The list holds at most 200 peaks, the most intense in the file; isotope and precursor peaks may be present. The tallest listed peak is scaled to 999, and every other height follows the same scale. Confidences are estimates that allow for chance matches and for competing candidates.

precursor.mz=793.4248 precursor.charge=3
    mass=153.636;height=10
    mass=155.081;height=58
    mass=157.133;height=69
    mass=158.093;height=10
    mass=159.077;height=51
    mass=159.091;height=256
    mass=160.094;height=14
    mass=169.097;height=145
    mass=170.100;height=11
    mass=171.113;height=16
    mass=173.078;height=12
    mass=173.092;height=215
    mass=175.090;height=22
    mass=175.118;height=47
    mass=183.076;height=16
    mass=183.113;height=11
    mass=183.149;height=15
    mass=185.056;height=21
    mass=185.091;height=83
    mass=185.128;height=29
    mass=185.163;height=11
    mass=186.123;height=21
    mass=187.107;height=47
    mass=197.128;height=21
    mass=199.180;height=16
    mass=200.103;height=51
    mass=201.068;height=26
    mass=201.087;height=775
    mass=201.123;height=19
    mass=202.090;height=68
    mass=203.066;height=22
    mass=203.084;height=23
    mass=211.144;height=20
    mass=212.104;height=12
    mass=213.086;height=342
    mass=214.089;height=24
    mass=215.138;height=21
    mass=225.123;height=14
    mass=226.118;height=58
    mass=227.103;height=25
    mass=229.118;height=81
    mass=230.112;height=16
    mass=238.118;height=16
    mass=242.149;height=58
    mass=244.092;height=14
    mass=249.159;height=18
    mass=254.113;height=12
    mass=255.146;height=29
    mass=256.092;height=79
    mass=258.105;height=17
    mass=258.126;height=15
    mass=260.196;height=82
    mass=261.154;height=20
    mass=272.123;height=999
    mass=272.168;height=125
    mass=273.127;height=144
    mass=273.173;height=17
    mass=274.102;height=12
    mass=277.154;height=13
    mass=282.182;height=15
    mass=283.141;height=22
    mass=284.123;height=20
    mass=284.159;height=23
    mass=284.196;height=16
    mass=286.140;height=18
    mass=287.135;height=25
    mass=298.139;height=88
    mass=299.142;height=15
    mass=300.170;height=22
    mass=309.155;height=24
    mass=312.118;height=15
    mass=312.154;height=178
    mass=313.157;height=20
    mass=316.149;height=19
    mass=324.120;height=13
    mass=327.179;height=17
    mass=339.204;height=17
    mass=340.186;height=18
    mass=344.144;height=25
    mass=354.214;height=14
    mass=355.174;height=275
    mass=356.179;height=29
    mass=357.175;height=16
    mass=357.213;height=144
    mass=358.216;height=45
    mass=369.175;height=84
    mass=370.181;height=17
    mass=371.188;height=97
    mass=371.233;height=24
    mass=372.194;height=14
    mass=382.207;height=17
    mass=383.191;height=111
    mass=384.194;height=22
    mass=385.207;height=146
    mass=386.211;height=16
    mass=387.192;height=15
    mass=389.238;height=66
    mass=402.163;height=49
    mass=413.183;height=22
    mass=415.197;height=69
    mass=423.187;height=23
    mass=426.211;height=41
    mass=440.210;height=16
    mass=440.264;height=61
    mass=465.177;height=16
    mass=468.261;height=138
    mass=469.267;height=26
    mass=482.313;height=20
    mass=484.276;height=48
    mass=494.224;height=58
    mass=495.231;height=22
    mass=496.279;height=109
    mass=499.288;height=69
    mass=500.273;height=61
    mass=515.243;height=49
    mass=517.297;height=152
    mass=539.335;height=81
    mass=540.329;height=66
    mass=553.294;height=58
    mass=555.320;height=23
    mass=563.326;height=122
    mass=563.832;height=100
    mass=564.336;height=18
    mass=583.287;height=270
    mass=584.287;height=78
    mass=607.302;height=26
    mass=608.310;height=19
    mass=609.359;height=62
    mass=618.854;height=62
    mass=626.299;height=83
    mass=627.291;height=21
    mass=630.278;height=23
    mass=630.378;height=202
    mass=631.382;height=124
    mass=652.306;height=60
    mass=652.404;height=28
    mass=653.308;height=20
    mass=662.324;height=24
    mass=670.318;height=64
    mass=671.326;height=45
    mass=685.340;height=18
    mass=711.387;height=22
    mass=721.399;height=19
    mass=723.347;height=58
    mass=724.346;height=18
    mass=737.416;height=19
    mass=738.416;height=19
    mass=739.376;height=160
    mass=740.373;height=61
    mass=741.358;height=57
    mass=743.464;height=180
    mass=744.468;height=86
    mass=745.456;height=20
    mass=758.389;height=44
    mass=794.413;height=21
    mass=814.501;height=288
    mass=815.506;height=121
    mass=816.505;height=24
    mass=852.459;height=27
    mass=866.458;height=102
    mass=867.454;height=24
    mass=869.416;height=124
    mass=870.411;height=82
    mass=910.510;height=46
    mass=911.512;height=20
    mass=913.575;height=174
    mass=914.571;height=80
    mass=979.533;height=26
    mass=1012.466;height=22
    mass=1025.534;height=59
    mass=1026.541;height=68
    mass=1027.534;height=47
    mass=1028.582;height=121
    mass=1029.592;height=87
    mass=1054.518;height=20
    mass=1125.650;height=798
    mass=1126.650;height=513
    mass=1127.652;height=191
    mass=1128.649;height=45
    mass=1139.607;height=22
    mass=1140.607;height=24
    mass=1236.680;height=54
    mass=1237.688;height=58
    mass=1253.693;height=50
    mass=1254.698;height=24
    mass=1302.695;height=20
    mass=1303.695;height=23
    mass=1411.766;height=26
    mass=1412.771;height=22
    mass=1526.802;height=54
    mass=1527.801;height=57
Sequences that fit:
1. AEALPAWLDSAQPDVALLQEIK 99%
Mods: none
Formula: C108H172N26O34
Calculated monoisotopic mass: 2377.2529 Da
Bond coverage: 16 of 21
Residues whose order the peaks leave open: A1-E2, P5-A6, A11-Q12, P13-D14, I21-K22
Interpreted peaks: internal-AL-CO (157.13) | internal-SA (159.08) | Imm-W (159.09) | Imm-W iso1 (160.09) | internal-PA (169.10) | internal-PA iso1 (170.10) | internal-VA (171.11) | a2 (173.09) | b2-H2O (183.08) | internal-LP-CO (183.15) | internal-DS-H2O (185.06) | internal-PD-CO (185.09) | internal-AL (185.13) | internal-AQ (200.10) | b2 (201.09) | internal-LD-CO (201.12) | b2 iso1 (202.09) | internal-DS (203.07) | internal-LP (211.14) | internal-PD (213.09) | internal-PD iso1 (214.09) | internal-QP (226.12) | internal-LD (229.12) | internal-QE-CO (230.11) | internal-LQ (242.15) | b3-H2O (254.11) | internal-DSA-H2O (256.09) | internal-QE (258.11) | y2 (260.20) | b3 (272.12) | b3 iso1 (273.13) | internal-DSA (274.10) | internal-ALP (282.18) | internal-VAL (284.20) | internal-DVA (286.14) | internal-SAQ (287.14) | internal-LDS-H2O (298.14) | internal-LDS-H2O iso1 (299.14) | internal-WL (300.17) | internal-PDV (312.15) | internal-PDV iso1 (313.16) | internal-LDS (316.15) | internal-PAW (355.17) | internal-PAW iso1 (356.18) | a4 (357.21) | a4 iso1 (358.22) | internal-PDVA (383.19) | internal-PDVA iso1 (384.19) | b4 (385.21) | b4 iso1 (386.21) | y3 (389.24) | internal-DSAQ (402.16) | internal-WLD (415.20) | internal-QPDV (440.21) | internal-LPAW (468.26) | internal-LPAW iso1 (469.27) | internal-LLQE (484.28) | internal-PDVAL (496.28) | y4-H2O (499.29) | y4-NH3 (500.27) | y4 (517.30) | b6 (553.29) | y10(2+) (563.33) | y10(2+) iso1 (563.83) | y10(2+) iso2 (564.34) | internal-PAWLD (583.29) | internal-PAWLD iso1 (584.29) | internal-PDVALL (609.36) | y5 (630.38) | y5 iso1 (631.38) | internal-PAWLDS (670.32) | internal-PAWLDS iso1 (671.33) | b7 (739.38) | b7 iso1 (740.37) | y6 (743.46) | y6 iso1 (744.47) | y7 (814.50) | y7 iso1 (815.51) | y7 iso2 (816.51) | b8 (852.46) | y8 (913.58) | y8 iso1 (914.57) | b10 (1054.52) | y10 (1125.65) | y10 iso1 (1126.65) | y10 iso2 (1127.65) | y10 iso3 (1128.65) | y11-NH3 (1236.68) | y11-NH3 iso1 (1237.69) | y13 (1411.77) | y13 iso1 (1412.77) | y14 (1526.80) | y14 iso1 (1527.80)

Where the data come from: Species listed for the study: Alteromonas macleodii and Ruegeria pomeroyi DSS-3. Conditions of this sample: strain: DSS-3; material: cells; medium: acetate. The peptides come from proteins digested with trypsin. For these measurements the instrument was Orbitrap Fusion.